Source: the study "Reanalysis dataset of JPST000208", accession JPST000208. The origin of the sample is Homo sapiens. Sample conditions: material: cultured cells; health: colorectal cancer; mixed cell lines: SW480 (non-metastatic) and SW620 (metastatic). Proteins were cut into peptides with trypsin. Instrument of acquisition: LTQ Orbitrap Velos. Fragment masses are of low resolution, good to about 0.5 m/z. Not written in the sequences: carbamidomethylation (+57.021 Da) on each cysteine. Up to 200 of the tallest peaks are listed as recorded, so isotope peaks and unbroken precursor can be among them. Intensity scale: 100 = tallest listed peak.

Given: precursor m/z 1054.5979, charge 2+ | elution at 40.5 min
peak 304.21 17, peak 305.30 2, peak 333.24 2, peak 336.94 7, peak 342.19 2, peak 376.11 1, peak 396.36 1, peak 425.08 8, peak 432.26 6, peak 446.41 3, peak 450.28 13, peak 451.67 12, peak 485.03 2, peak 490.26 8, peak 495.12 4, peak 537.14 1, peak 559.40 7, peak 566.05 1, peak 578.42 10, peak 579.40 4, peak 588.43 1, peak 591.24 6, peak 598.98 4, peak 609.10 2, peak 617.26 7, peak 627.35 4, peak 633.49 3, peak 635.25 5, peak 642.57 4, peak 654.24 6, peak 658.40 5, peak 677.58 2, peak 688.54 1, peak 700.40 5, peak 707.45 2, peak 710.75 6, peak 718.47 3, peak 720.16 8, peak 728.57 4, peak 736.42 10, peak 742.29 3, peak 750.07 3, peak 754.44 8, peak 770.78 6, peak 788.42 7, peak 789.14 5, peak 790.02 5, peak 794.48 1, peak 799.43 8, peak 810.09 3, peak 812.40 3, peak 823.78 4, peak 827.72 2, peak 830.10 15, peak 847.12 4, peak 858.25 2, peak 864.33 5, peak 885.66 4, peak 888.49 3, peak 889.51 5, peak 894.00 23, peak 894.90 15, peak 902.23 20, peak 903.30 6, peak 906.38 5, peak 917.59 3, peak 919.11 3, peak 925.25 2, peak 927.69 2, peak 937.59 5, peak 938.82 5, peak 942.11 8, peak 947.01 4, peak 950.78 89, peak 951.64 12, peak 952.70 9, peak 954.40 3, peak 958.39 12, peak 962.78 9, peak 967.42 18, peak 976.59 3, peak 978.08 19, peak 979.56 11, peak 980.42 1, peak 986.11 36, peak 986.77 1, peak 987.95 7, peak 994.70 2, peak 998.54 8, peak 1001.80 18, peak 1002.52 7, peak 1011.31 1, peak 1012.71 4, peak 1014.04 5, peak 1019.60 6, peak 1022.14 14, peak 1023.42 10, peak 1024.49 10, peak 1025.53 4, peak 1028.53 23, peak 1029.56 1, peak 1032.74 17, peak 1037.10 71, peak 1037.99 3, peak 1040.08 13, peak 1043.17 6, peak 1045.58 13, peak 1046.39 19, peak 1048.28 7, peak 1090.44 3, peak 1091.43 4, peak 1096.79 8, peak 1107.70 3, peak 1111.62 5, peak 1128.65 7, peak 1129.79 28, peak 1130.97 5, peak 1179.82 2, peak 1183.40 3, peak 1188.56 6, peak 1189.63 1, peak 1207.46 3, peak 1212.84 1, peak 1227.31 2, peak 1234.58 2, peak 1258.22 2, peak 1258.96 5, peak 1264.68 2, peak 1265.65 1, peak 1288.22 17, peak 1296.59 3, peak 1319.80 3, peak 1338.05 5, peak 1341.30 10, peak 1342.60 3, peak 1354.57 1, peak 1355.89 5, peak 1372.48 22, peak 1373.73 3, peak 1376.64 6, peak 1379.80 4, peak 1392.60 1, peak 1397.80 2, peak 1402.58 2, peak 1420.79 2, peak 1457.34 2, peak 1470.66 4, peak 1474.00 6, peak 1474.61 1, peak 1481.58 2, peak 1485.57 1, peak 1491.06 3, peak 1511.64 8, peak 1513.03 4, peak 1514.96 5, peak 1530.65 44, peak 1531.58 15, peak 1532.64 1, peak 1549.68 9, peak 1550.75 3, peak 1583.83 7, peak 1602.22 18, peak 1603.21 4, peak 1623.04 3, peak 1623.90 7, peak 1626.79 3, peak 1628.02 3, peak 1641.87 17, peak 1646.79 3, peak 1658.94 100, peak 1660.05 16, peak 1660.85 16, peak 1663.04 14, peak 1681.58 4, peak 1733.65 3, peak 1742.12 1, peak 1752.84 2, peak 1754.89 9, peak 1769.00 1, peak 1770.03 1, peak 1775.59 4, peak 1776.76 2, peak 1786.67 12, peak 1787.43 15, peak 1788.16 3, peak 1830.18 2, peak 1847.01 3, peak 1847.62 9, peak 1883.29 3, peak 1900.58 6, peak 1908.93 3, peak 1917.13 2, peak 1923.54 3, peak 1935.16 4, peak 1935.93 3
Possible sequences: {"HALKGAGTNEKVLTEIIASR": "very high, 99%"}
Bond coverage: 13 of 19
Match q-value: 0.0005
Protein: Annexin A5 (ANXA5, P08758)
Protein positions: 98-117
Organism: Homo sapiens
Order not fixed by the main ion series: G5-A6, N9-E10, V12-L13, T14-E15, I17-A18, S19-R20
Matched peaks: y16 (1658.94); y18^2 (950.78); y14 (1530.65); y19^2 (986.11); y10 (1129.79); y17^2 (894.00); y9 (1001.80); b3-H2O (304.21); y16-NH3 (1641.87); y16 iso1 (1660.05); y14 iso1 (1531.58); y16^2 (830.10); b16 (1663.04); b4 (450.28); parent-H2O^2 (1045.58); b10 (979.56); b6 (578.42); b8 (736.42); b15 (1549.68); b5-NH3 (490.26); y5 (559.40); y13 (1474.00); b4-H2O (432.26); y10 iso1 (1130.97); y12-NH3 (1355.89); b6 iso1 (579.40); b18 (1847.01); y4 (446.41); b11 (1107.70); b13 (1319.80); b8-H2O (718.47); b15 iso1 (1550.75); b19-NH3 (1917.13); b10 iso1 (980.42)